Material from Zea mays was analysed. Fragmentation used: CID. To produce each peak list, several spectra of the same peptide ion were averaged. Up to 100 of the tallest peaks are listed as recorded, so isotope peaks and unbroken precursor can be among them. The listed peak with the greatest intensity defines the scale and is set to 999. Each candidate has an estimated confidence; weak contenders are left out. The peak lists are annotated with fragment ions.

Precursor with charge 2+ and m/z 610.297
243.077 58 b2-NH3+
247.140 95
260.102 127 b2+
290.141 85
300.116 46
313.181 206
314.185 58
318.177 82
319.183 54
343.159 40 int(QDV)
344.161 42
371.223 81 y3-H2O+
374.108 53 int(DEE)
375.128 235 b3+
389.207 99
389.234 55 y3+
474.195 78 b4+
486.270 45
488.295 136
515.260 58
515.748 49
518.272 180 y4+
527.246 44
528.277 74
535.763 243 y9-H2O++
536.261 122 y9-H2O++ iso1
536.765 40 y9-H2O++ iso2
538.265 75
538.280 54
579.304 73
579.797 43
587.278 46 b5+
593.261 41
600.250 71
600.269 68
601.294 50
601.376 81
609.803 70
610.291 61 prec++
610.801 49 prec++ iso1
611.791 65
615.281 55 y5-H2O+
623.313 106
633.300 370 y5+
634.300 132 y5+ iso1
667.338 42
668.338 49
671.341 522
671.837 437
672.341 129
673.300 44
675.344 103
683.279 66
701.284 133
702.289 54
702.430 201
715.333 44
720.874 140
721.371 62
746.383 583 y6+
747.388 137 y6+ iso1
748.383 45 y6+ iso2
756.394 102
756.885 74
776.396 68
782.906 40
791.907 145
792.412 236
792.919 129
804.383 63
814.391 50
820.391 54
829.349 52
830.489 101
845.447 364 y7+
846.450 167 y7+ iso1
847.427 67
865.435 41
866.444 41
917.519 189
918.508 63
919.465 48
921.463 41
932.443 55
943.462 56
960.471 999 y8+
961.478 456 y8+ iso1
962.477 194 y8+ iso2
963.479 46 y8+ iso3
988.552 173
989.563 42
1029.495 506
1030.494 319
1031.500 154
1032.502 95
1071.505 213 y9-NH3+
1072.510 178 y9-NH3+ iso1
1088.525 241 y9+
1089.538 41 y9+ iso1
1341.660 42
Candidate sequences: {"MQDVLDEEIK": 0.99}
PTMs: none
Bond coverage: 7 of 9